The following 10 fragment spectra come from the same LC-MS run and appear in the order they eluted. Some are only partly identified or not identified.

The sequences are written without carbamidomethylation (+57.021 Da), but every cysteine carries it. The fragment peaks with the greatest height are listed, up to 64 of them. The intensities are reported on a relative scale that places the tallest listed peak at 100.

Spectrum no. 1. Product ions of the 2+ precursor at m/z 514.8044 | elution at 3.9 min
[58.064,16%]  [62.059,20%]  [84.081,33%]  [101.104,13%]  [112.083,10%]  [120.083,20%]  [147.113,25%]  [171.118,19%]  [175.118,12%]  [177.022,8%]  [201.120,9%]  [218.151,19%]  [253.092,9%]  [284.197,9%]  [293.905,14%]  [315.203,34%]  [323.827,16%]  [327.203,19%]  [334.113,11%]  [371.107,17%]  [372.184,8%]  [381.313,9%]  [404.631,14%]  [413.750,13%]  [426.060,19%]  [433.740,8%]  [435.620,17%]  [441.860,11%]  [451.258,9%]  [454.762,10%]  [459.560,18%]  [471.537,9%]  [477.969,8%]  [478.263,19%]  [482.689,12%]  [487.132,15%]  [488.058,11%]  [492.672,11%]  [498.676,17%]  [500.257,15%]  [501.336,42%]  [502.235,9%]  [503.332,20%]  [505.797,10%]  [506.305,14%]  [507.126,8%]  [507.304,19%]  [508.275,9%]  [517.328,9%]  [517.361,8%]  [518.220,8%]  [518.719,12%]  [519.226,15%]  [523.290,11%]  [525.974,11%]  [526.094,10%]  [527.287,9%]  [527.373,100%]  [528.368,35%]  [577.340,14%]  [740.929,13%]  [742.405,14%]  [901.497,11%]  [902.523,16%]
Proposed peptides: {"KSVHAAFIR": "good, 90%"}
Modifications: none; Measured neutral mass: 1027.594 Da
Peak annotations: 84.081 is Imm-K-NH3; 120.083 is Imm-F; 175.118 is y1; 315.203 is b3; 505.797 is precursor-H2O²⁺; 506.305 is y4; 523.290 is b5; 577.340 is y5

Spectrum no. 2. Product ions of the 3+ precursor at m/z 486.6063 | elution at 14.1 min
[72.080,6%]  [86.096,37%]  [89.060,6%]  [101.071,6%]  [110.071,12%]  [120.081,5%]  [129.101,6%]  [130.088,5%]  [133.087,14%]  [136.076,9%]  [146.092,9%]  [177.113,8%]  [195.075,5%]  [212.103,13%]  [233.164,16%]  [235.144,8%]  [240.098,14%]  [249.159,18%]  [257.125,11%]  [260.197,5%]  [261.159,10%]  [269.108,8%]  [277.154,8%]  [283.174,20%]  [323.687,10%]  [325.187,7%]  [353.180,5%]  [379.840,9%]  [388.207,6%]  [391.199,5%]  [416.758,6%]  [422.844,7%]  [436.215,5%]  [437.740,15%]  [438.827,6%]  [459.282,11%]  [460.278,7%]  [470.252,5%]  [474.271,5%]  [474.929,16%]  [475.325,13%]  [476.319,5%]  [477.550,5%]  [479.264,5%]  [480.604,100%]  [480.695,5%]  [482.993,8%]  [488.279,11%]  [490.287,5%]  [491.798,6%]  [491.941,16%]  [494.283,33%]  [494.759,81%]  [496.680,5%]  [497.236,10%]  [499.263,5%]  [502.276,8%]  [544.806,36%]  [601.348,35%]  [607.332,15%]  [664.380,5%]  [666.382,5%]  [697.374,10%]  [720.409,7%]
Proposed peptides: {"QQLTLVEVRSER": "firm, 99%"}
Modifications: none; Measured neutral mass: 1456.797 Da
Peak annotations: 72.080 is Imm-V; 86.096 is Imm-L/I; 101.071 is a1; 240.098 is b2-NH3; 257.125 is b2; 323.687 is y5²⁺; 353.180 is b3-NH3; 388.207 is y6²⁺; 437.740 is y7²⁺; 480.604 is precursor-H2O³⁺; 494.283 is y8²⁺; 544.806 is y9²⁺; 601.348 is y10²⁺; 666.382 is b6-NH3

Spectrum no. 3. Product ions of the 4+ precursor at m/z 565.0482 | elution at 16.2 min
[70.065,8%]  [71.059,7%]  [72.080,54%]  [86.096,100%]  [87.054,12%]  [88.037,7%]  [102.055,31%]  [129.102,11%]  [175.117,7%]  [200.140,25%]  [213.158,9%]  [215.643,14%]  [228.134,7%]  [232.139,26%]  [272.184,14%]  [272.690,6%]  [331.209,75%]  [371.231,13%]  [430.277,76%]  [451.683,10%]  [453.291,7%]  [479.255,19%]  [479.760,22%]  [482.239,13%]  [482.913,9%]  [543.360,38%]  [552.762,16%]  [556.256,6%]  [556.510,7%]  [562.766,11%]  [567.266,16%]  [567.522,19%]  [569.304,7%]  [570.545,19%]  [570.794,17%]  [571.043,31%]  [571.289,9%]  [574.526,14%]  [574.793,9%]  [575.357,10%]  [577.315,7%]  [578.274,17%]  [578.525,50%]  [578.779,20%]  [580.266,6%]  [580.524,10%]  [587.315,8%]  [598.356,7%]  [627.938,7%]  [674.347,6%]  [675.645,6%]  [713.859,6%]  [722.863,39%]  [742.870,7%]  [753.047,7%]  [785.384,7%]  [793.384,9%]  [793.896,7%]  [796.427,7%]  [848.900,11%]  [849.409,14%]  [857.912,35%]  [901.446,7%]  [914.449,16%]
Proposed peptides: {"NLKIETNPCREETEIVVGR": "firm, 99%"}
Modifications: only the fixed ones; Measured neutral mass: 2256.164 Da
Peak annotations: 70.065 is Imm-P; 72.080 is Imm-V; 86.096 is Imm-L/I; 87.054 is a1; 102.055 is Imm-E; 175.117 is y1; 200.140 is a2; 213.158 is int(IV); 215.643 is y4²⁺; 228.134 is b2; 232.139 is y2; 272.184 is y5²⁺; 331.209 is y3; 371.231 is int(KIE); 430.277 is y4; 482.239 is y12³⁺; 543.360 is y5; 598.356 is b5; 674.347 is y11²⁺; 713.859 is y12-H2O²⁺; 722.863 is y12²⁺; 742.870 is b12²⁺; 793.384 is b13²⁺; 796.427 is b7-NH3; 848.900 is b14-H2O²⁺; 849.409 is b14-H2O²⁺ iso1; 857.912 is b14²⁺; 914.449 is b15²⁺

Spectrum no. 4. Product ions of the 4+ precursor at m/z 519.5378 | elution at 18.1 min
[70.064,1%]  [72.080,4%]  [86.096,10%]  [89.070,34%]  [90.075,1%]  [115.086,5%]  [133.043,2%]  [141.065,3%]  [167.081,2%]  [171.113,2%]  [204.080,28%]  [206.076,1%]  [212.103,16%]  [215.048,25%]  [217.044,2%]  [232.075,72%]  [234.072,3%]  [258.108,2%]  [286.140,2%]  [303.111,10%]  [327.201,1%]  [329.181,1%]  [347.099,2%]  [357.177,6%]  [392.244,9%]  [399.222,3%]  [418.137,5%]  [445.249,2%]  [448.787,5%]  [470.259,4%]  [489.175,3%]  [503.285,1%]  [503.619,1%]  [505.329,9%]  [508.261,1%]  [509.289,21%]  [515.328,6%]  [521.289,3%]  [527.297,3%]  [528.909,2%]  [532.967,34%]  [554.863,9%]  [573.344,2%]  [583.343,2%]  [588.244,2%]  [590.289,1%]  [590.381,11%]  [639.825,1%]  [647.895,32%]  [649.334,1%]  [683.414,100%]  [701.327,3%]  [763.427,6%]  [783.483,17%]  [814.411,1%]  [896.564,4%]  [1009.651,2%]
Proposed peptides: {"KTGGLQLVVYADTDSVRPR": "tentative, 60%"}
Measured neutral mass: 2074.122 Da
Peak annotations: 70.064 is Imm-P; 72.080 is Imm-V; 86.096 is Imm-L/I; 448.787 is b9²⁺; 590.289 is y10²⁺; 639.825 is y11²⁺; 896.564 is b9

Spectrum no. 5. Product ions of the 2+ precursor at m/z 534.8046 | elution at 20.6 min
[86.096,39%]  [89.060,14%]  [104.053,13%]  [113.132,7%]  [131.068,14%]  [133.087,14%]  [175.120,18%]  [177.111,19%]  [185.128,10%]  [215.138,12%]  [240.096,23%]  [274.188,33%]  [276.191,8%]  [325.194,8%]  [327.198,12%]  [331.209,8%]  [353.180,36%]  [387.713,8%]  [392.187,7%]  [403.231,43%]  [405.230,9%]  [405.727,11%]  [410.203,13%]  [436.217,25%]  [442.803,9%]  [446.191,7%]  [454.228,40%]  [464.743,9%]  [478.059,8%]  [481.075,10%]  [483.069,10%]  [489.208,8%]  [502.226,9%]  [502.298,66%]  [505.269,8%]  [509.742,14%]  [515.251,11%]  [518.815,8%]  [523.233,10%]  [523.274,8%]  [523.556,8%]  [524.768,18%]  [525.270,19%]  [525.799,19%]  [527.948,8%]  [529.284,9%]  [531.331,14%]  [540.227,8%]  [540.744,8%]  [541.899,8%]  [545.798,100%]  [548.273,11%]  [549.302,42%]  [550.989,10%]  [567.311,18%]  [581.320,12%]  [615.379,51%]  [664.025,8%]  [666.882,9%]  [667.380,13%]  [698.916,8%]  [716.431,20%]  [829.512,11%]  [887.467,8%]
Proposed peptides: {"[-17.0265]-QQLTLVEVR": "firm, 99%"}
Modifications: cyclisation to pyroglutamate on the N-terminus; Measured neutral mass: 1067.595 Da
Peak annotations: 86.096 is Imm-L/I; 175.120 is y1; 215.138 is int(LT); 240.096 is b2; 274.188 is y2; 353.180 is b3; 403.231 is y3; 436.217 is b4-H2O; 454.228 is b4; 502.298 is y4; 525.799 is precursor-H2O²⁺; 549.302 is b5-H2O; 567.311 is b5; 615.379 is y5; 716.431 is y6; 829.512 is y7

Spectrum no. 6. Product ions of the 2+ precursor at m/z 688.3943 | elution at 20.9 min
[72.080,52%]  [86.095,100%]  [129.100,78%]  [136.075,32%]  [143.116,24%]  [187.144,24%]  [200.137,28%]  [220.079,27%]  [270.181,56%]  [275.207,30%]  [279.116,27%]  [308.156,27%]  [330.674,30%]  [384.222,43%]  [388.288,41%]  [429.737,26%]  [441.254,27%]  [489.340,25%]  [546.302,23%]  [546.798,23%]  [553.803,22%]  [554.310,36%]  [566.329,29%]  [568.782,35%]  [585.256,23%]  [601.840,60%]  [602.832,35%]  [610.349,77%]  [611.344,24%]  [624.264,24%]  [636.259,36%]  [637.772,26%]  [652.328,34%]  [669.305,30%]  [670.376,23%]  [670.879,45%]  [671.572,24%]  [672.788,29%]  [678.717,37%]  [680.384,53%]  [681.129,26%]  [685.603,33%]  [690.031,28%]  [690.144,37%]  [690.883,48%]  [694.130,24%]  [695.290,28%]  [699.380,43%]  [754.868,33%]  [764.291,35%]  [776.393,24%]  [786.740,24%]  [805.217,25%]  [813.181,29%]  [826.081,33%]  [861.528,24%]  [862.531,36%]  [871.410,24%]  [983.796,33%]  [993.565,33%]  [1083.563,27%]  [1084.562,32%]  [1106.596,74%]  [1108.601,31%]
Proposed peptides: {"GVLNMMQITIKK": "firm, 99%"}
Modifications: none; Measured neutral mass: 1374.774 Da
Peak annotations: 72.080 is Imm-V; 86.095 is Imm-L/I; 270.181 is b3; 275.207 is y2; 384.222 is b4; 388.288 is y3; 489.340 is y4; 553.803 is y9²⁺; 601.840 is y10-NH3²⁺; 610.349 is y10²⁺; 861.528 is y7; 1083.563 is b10-H2O; 1084.562 is b10-NH3; 1106.596 is y9

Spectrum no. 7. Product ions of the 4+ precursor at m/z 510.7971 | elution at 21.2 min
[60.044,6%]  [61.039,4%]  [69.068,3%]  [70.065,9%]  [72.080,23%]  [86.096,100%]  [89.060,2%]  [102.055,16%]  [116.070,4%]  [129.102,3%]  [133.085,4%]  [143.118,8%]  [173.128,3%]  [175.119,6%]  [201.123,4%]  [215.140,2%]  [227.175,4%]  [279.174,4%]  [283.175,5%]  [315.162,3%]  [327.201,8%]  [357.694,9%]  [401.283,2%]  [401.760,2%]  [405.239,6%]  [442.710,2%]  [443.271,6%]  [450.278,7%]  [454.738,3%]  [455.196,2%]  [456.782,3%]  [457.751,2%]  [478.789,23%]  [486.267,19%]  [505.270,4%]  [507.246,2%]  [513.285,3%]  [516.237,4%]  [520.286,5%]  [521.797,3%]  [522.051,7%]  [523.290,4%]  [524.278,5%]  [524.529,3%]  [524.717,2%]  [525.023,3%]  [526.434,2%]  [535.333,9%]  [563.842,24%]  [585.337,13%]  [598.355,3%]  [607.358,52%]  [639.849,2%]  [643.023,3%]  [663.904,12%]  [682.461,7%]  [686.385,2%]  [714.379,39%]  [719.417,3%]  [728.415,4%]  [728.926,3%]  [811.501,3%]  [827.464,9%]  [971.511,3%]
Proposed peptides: {"IRSEVEISGIGPKLCLIR": "firm, 99%"}
Modifications: only the fixed ones; Measured neutral mass: 2039.159 Da
Peak annotations: 60.044 is Imm-S; 70.065 is Imm-P; 72.080 is Imm-V; 86.096 is Imm-L/I; 102.055 is Imm-E; 173.128 is int(IS-CO); 175.119 is y1; 201.123 is int(IS); 227.175 is int(LI); 283.175 is int(GPK); 357.694 is b6²⁺; 401.283 is y3; 401.760 is y6²⁺; 405.239 is y11³⁺; 450.278 is y7²⁺; 457.751 is b8²⁺; 478.789 is y8²⁺; 486.267 is b4; 535.333 is y9²⁺; 563.842 is y10²⁺; 585.337 is b5; 598.355 is y11-H2O²⁺; 607.358 is y11²⁺; 643.023 is y17³⁺; 663.904 is y12²⁺; 686.385 is a6; 714.379 is b6; 719.417 is y13-H2O²⁺; 728.415 is y13²⁺; 827.464 is b7; 971.511 is b9

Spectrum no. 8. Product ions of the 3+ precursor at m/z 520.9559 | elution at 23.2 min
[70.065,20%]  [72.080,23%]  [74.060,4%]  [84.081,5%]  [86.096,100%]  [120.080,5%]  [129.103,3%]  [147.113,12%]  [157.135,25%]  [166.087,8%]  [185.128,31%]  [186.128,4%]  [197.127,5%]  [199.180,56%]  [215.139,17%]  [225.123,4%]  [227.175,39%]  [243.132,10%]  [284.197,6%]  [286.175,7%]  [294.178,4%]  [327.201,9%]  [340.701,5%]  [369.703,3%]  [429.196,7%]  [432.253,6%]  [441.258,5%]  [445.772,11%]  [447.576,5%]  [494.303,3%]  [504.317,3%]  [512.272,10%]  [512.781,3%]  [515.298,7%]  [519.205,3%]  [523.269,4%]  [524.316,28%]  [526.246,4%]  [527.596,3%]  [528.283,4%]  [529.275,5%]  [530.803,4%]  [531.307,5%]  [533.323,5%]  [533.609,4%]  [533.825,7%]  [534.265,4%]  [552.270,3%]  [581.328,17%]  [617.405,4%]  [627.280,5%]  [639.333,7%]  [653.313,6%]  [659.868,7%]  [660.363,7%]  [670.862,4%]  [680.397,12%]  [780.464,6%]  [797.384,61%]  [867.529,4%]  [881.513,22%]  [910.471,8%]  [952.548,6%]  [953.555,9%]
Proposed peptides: {"ELPTETPLVSAYLK": "good, 90%"}
Modifications: none; Measured neutral mass: 1559.846 Da
Peak annotations: 70.065 is Imm-P; 72.080 is Imm-V; 74.060 is y1²⁺; 84.081 is Imm-K-NH3; 86.096 is Imm-L/I; 129.103 is y1-H2O; 147.113 is y1; 215.139 is a2; 225.123 is b2-H2O; 243.132 is b2; 340.701 is y6²⁺; 429.196 is int(PTET); 445.772 is y8²⁺; 494.303 is y4; 526.246 is int(PTETP); 552.270 is b5-H2O; 581.328 is y5; 639.333 is int(PTETPL); 653.313 is b6-H2O; 659.868 is y12²⁺; 680.397 is y6

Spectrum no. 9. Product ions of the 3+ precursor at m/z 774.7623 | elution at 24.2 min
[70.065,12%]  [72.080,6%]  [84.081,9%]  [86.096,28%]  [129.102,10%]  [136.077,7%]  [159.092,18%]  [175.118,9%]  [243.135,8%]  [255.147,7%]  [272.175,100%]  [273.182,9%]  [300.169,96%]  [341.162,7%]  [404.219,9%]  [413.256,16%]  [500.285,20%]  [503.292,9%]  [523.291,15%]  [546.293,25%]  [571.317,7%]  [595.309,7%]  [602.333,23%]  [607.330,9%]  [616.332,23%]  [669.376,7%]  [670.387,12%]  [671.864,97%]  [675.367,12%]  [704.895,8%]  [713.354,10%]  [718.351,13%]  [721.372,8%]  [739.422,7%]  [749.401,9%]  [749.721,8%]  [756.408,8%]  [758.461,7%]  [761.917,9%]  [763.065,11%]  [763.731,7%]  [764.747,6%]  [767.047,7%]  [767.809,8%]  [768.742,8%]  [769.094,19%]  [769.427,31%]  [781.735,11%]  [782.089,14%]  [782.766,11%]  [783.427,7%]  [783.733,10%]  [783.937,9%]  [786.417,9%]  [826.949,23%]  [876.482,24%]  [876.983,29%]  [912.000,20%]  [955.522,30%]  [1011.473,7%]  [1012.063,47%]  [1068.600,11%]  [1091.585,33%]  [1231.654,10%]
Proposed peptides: {"WLLSAVSASGTTETLKFLKNR": "good, 90%"}
Modifications: none; Measured neutral mass: 2321.265 Da
Peak annotations: 72.080 is Imm-V; 84.081 is Imm-K-NH3; 86.096 is Imm-L/I; 159.092 is Imm-W; 175.118 is y1; 272.175 is a2; 300.169 is b2; 413.256 is b3; 500.285 is b4; 503.292 is int(FLKN); 571.317 is b5; 670.387 is b6; 769.094 is precursor-NH3³⁺; 769.427 is precursor-NH3³⁺ iso1; 783.427 is y14²⁺; 826.949 is y15²⁺; 876.482 is y16²⁺; 876.983 is y16²⁺ iso1; 912.000 is y17²⁺; 955.522 is y18²⁺; 1012.063 is y19²⁺; 1068.600 is y20²⁺

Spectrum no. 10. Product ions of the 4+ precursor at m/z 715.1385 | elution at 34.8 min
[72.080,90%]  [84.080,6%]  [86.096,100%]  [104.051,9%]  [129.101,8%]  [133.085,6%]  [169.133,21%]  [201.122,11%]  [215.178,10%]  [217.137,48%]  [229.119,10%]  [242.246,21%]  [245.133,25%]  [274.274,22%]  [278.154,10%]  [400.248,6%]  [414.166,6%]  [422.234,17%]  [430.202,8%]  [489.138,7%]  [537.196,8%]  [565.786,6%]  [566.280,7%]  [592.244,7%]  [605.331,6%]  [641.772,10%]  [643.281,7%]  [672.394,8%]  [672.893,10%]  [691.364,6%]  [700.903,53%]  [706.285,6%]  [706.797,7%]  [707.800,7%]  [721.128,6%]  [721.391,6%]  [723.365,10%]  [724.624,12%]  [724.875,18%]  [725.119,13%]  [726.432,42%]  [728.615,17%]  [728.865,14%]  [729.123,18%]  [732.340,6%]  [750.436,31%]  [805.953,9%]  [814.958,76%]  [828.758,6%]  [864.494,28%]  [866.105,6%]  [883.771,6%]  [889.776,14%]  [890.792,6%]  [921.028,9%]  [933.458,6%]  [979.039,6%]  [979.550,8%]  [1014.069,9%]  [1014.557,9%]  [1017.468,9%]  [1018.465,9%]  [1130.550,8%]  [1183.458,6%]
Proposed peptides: {"LMANSAGSVADLVEVGIRVEGLADVIMK": "good, 90%"}
Modifications: none; Measured neutral mass: 2856.525 Da
Peak annotations: 72.080 is Imm-V; 84.080 is Imm-K-NH3; 86.096 is Imm-L/I; 104.051 is Imm-M; 129.101 is y1-H2O; 201.122 is int(DL-CO); 217.137 is a2; 229.119 is int(DL); 245.133 is b2; 278.154 is y2; 605.331 is y5; 672.394 is y12²⁺; 672.893 is y12²⁺ iso1; 700.903 is y13²⁺; 732.340 is b8; 750.436 is y14²⁺; 805.953 is y15-H2O²⁺; 814.958 is y15²⁺; 864.494 is y16²⁺; 921.028 is y17²⁺; 1014.069 is y19²⁺; 1017.468 is b11; 1018.465 is b11 iso1; 1130.550 is b12

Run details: Proteins were digested with trypsin. Fragmentation was carried out by CID.